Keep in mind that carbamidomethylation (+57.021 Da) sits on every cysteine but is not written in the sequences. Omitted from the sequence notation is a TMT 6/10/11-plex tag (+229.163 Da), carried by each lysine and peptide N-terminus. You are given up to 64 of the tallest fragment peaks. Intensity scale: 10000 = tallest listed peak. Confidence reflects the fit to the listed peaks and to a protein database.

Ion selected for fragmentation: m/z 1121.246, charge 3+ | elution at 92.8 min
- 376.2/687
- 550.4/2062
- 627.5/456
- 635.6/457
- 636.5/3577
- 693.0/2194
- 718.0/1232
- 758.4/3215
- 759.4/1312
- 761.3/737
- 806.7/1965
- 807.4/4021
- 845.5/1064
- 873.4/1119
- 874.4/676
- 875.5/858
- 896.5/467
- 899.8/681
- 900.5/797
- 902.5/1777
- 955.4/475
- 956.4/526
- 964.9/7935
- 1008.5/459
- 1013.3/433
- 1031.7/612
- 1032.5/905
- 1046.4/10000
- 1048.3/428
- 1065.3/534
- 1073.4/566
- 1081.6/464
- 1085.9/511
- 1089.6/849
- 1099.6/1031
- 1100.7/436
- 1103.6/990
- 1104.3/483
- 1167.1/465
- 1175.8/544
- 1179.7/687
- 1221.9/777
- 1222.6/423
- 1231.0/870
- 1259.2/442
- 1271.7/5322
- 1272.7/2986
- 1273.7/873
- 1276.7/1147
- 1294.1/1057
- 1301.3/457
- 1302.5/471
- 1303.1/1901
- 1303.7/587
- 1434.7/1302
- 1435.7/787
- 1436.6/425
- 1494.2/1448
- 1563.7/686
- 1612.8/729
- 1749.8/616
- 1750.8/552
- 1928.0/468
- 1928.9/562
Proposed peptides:
1. KYSFDGLDLDWEYPGSQGSPAVDK (confidence 0.99)
Formula: C145[13C]12H232N31[15N]3O47 | Monoisotopic mass: 3360.7123 Da | Share of listed intensity explained: 75% | Backbone bonds with an ion: 11 of 23 | Species: Homo sapiens | Neutral mass: 3360.716 Da | Order not shown by the fragments: K1-D5, L7-D8, L9-D10, P14-Q17, P20-D23
Peak annotations: y1 (376.2), b5 2+ (550.4), y11 2+ (636.5), b8 2+ (693.0), y12 2+ (718.0), y5 (758.4), y5 M+1 (759.4), b10 2+ (807.4), y6 (845.5), y14 2+ (875.5), y7 (902.5), b12-H2O 2+ (955.4), b12 2+ (964.9), b13 2+ (1046.4), b5-H2O (1081.6), b5 (1099.6), b5 M+1 (1100.7), y18 2+ (1103.6), b17 2+ (1231.0), b18 2+ (1259.2), y11 (1271.7), y11 M+1 (1272.7), b19-NH3 2+ or b19-H2O 2+ (1294.1), b19 2+ (1303.1), y12 (1434.7), y12 M+1 (1435.7), b23 2+ (1494.2), y13 (1563.7), b10 (1612.8), y14 (1749.8), y14 M+1 (1750.8), b12 (1928.0), b12 M+1 (1928.9)

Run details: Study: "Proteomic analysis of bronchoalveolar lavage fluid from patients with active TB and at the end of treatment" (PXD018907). Species sampled: Homo sapiens. Experimental condition: material: bronchoalveolar lavage fluid supernatant; mixed groups: active TB pretreatment and end of treatment in one TMT set; extract: albumin and IgG depleted, C18 StageTip fractionated peptides; fraction: fraction 6. Enzyme used for proteolysis: trypsin. Instrument: Orbitrap Fusion Lumos (fragmentation by CID). Fragment tolerance: 0.5 m/z.